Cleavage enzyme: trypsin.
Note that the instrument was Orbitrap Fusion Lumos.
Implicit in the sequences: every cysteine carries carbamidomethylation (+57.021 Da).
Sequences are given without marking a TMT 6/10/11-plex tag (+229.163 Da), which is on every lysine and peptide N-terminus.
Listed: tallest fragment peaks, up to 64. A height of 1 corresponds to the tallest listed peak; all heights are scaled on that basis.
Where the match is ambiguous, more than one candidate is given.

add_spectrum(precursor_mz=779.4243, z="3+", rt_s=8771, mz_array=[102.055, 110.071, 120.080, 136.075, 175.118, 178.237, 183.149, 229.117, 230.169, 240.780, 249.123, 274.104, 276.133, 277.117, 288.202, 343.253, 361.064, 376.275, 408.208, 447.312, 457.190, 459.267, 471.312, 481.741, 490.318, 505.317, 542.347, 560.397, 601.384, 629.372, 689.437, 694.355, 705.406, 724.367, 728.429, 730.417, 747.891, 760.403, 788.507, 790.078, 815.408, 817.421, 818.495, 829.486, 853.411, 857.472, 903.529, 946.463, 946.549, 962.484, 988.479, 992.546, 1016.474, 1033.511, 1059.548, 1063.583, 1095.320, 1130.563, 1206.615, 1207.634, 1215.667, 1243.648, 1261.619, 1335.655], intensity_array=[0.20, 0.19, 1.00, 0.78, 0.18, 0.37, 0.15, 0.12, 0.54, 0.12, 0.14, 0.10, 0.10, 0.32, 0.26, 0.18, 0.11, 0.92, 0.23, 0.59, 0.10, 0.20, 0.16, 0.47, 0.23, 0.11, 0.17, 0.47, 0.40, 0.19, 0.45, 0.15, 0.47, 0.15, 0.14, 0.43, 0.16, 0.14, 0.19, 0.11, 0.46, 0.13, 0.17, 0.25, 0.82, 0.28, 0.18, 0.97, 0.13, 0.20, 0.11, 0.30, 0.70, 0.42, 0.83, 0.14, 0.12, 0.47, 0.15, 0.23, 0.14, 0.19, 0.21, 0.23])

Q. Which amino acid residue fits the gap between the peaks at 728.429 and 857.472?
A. The residue mass of glutamate (E) is 129.043, which matches the gap of 129.043.

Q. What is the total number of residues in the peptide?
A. The peptide has 16 residues.

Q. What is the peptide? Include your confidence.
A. {"LQAWESEGLFQISQNK": "very high, 99%"}

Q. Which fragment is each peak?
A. 120.080 [Imm-F]; 376.275 [y1]; 230.169 [whole tag]; 1130.563 [b8]; 705.406 [y4]; 857.472 [b5]; 490.318 [y2]; 102.055 [Imm-E]; 1243.648 [b9]; 343.253 [b1]; 542.347 [b3]; 818.495 [y5]; 471.312 [b2]; 728.429 [b4]; 946.549 [y6]; 274.104 [SEG internal]
Likely co-fragmented peptide: TTYEEYLGSAYVTAVGNLR, charge 3, m/z 779.40; its peaks: 175.118 [y1]; 288.202 [y2]; 459.267 [y4]; 629.372 [y6]; 724.367 [b4]; 730.417 [y7]; 829.486 [y8]; 853.411 [b5]; 992.546 [y9]; 1016.474 [b6]; 1063.583 [y10]; 1207.634 [y12]